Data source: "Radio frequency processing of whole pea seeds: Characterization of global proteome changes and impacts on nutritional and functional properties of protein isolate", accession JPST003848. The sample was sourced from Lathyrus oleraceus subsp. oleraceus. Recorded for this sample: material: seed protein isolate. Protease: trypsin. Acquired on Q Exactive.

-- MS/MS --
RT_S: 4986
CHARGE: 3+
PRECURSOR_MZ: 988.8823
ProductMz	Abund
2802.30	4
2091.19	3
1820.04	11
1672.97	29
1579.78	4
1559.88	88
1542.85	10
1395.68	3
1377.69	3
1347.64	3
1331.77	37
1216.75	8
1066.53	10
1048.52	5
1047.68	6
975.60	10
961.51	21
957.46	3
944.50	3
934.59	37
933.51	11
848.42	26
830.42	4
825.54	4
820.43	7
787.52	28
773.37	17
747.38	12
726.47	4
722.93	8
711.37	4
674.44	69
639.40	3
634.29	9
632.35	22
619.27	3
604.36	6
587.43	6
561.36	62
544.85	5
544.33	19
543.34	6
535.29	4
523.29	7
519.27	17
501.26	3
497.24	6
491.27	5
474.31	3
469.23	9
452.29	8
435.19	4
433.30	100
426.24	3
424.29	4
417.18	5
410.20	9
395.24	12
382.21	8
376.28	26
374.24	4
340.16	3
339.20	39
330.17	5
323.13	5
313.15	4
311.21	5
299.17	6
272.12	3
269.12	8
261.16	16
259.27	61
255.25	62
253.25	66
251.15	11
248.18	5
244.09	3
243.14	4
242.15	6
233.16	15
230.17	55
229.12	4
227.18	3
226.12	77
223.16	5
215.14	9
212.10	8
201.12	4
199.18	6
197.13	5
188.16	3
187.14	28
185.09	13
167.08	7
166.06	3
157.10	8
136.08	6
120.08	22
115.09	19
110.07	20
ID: TIDPNGLHLPSYSPSPQLIFIIQGK(tmt) (prob. 0.99)
Monoisotopic mass: 2963.6323 Da
Backbone bonds with an ion: 15 of 24
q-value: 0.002
Residues the ladder does not order: T1-I2, P4-L7, P10-S11, Y12-S13, P14-S15, P16-L18
Interpreted peaks: 110.07 [immonium H]; 120.08 [immonium F]; 136.08 [immonium Y]; 187.14 [a2]; 197.13 [b2-H2O]; 215.14 [b2]; 230.17 [cleaved tag]; 269.12 [internal-PNG]; 272.12 [internal-SPS]; 299.17 [internal-IQG]; 313.15 [internal-SPQ]; 330.17 [b3]; 339.20 [internal-PQL]; 374.24 [internal-LIF]; 376.28 [y1]; 382.21 [internal-PNGL]; 410.20 [internal-PSPQ]; 426.24 [internal-SPQL]; 433.30 [y2]; 435.19 [internal-PSYS]; 452.29 [internal-PQLI]; 519.27 [internal-PNGLH]; 523.29 [internal-PSPQL]; 543.34 [y3-H2O]; 544.33 [y3-NH3]; 561.36 [y3]; 619.27 [internal-PSYSPS]; 632.35 [internal-PNGLHL]; 674.44 [y4]; 711.37 [b7]; 787.52 [y5]; 820.43 [a8]; 830.42 [b8-H2O]; 848.42 [b8]; 933.51 [a9]; 934.59 [y6]; 961.51 [b9]; 1047.68 [y7]; 1377.69 [b13-H2O]; 1395.68 [b13]; 1579.78 [b15]; 1820.04 [y14]